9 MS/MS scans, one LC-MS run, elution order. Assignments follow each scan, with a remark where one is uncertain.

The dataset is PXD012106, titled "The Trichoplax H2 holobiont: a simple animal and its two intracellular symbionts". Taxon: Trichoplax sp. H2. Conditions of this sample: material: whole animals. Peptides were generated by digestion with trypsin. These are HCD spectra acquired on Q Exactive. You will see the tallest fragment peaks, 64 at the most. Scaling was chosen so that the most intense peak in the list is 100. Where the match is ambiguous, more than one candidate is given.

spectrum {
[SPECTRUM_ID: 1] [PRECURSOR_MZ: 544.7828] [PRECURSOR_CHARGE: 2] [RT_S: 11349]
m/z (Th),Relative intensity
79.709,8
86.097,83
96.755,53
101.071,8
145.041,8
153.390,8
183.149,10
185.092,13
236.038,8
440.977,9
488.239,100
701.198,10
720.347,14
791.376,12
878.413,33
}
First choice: IPSASEQATGK, probability 90%
Molecular formula: C45H77N13O18; Theoretical neutral mass: 1087.5510 Da; Residues the ladder does not order: S5-K11
Peak assignments:
y7 720.347
y8 791.376
y9 878.413
y10 2+ 488.239
a2 183.149
int. PS 185.092
immonium L/I 86.097
immonium Q 101.071

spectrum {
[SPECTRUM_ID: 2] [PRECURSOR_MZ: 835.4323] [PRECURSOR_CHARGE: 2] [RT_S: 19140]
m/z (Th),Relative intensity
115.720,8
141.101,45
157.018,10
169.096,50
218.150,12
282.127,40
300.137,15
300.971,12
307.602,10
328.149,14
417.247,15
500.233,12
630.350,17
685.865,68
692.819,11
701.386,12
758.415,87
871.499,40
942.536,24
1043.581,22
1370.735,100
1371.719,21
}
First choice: APMPETTALGAAAAAGAAK, probability 99%
Molecular formula: C71H120N20O24S; Theoretical neutral mass: 1668.8505 Da; Residues the ladder does not order: A1-P2, P4-T6, A15-A17, A18-K19
Peak assignments:
y2 218.150
y5 417.247
y8 630.350
y9 701.386
y10 758.415
y11 871.499
y12 942.536
y13 1043.581
y16 1370.735
y16 2+ 685.865
b2 169.096
b3 300.137
b3-H2O 282.127
a2 141.101
int. PET 328.149
int. PETTA 500.233

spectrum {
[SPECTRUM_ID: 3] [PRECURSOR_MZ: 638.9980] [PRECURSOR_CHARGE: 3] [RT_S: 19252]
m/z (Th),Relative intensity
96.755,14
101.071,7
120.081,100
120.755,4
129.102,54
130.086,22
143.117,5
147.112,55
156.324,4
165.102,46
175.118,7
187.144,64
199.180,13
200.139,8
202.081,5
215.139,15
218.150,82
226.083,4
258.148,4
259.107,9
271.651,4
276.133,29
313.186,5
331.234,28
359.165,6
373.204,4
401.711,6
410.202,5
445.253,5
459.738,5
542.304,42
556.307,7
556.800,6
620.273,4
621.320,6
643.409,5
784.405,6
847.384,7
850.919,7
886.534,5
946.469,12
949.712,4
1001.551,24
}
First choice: TLPAAHDAGPISNQPGNVR, probability 90%
Molecular formula: C81H131N27O27; Theoretical neutral mass: 1913.9708 Da; Residues the ladder does not order: T1-L2, P3-S12, N13-Q14, G16-V18
Peak assignments:
y1 175.118
y4 445.253
y5 542.304
y5 2+ 271.651
y7 784.405
y17 2+ 850.919
b2 215.139
a2 187.144
immonium Q 101.071

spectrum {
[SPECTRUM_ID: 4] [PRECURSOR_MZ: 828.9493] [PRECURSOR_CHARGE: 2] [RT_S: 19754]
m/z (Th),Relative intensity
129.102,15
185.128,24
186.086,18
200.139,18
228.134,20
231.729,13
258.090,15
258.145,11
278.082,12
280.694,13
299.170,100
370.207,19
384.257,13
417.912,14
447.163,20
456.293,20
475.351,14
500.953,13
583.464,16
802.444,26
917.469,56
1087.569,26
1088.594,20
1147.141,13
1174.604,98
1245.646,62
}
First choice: IANLASGLDTGSTPIAR, probability 99%
Molecular formula: C70H121N21O25; Theoretical neutral mass: 1655.8842 Da; Residues the ladder does not order: I1-A2, G7-L8, T10-T13, P14-R17
Peak assignments:
y4 456.293
y8 802.444
y9 917.469
y11 1087.569
y12 1174.604
y13 1245.646
b2 185.128
b3 299.170
int. AN 186.086
int. NL-CO 200.139
int. NL 228.134
int. SGL 258.145
int. ANLA 370.207

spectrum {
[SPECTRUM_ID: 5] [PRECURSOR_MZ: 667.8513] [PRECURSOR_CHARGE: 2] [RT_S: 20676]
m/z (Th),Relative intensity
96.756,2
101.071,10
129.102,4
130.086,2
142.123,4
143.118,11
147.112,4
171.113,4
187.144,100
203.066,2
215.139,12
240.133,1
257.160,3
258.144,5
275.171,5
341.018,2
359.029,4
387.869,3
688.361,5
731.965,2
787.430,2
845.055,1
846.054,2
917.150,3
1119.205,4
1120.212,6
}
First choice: GIETFVPDTISR, probability 80% or none of these, probability 20%
Peak assignments:
y6 688.361
y7 787.430
b2 171.113
a2 143.118

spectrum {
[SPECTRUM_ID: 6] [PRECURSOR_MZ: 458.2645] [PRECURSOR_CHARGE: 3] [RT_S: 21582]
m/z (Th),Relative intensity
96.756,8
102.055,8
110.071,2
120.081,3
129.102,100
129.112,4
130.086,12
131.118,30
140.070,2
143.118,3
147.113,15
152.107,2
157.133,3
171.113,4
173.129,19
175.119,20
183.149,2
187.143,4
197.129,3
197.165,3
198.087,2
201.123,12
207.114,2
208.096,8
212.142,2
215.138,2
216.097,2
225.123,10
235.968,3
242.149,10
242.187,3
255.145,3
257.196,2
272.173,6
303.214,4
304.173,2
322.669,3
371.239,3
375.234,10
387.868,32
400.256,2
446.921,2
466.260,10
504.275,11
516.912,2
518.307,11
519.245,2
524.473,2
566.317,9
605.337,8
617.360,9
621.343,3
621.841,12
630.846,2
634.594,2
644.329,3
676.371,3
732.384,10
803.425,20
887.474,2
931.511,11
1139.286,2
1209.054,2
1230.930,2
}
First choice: LQSLKADIETVR, probability 99%
Molecular formula: C59H105N17O20; Theoretical neutral mass: 1371.7722 Da; Residues the ladder does not order: L1-Q2, S3-L4, T10-V11
Peak assignments:
y1 175.119
y3 375.234
y4 504.275
y5 617.360
y6 732.384
y7 803.425
y8 931.511
y8 2+ 466.260
y10 2+ 566.317
b2 242.149
y11-H2O 2+ 621.343
y11-NH3 2+ 621.841
b2-NH3 225.123
int. SLKA 400.256
immonium E 102.055
immonium R 129.112

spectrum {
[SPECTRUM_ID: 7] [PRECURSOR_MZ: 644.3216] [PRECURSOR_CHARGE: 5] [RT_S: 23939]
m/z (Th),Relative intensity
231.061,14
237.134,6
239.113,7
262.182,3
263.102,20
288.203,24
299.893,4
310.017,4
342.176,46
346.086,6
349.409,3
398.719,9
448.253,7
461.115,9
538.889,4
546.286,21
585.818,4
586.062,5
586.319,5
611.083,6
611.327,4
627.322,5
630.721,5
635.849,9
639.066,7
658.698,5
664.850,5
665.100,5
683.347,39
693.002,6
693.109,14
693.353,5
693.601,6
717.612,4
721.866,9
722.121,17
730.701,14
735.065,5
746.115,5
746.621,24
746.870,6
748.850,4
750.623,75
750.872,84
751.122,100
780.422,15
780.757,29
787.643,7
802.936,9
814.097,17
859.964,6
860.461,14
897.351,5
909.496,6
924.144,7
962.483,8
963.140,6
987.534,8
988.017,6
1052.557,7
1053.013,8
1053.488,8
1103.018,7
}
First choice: AFDDDDVTHVEGVVNPVRDLEVIHEELR, probability 90%
Molecular formula: C139H217N39O49; Theoretical neutral mass: 3216.5687 Da; Residues the ladder does not order: A1-V7, H9-E11, G12-V13, P16-E21, L27-R28
Peak assignments:
y2 288.203
y4 546.286
y5 683.347
y5 2+ 342.176
y6 2+ 398.719
y7 2+ 448.253
y13 2+ 802.936
y14 2+ 859.964
y15 2+ 909.496
y17 2+ 987.534
y17 3+ 658.698
y20 3+ 780.422
y21 3+ 814.097
int. DDD 346.086
int. DDDD 461.115
y20 3+ isotope 780.757

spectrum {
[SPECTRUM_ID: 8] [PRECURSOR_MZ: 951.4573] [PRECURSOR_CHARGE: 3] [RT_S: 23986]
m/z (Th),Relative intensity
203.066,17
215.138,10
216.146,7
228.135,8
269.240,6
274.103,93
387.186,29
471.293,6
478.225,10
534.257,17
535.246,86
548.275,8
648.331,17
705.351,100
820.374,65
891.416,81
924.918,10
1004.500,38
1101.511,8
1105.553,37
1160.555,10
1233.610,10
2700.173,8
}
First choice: SDALFVDVIHTDADTFTLADGLGTSDR, probability 90%
Molecular formula: C123H190N32O46; Theoretical neutral mass: 2851.3512 Da; Residues the ladder does not order: S1-D2, V6-F16, T24-R27
Peak assignments:
y4 478.225
y5 535.246
y6 648.331
y7 705.351
y8 820.374
y9 891.416
y10 1004.500
y11 1105.553
b2 203.066
b3 274.103
b4 387.186
b5 534.257
y21-H2O 2+ 1101.511
int. TL 215.138
int. GLG 228.135

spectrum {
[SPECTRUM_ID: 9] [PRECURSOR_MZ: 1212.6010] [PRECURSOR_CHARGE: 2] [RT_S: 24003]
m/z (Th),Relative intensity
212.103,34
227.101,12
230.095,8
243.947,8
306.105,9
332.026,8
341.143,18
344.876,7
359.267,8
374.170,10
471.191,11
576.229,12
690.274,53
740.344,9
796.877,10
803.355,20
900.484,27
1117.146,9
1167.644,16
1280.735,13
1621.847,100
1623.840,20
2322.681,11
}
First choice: NPEFSDIPEDLGPLPEEWIVK, probability 90%
Molecular formula: C112H166N24O36; Theoretical neutral mass: 2423.1897 Da; Residues the ladder does not order: N1-P2, F4-D6, P8-D10, G12-L14, P15-W18, I19-K21
Peak assignments:
y3 359.267
y7 900.484
y10 1167.644
y11 1280.735
y14 1621.847
b2 212.103
b3 341.143
b6 690.274
b7 803.355
b4-NH3 471.191
int. PE 227.101
int. PEF 374.170
int. PEFSD 576.229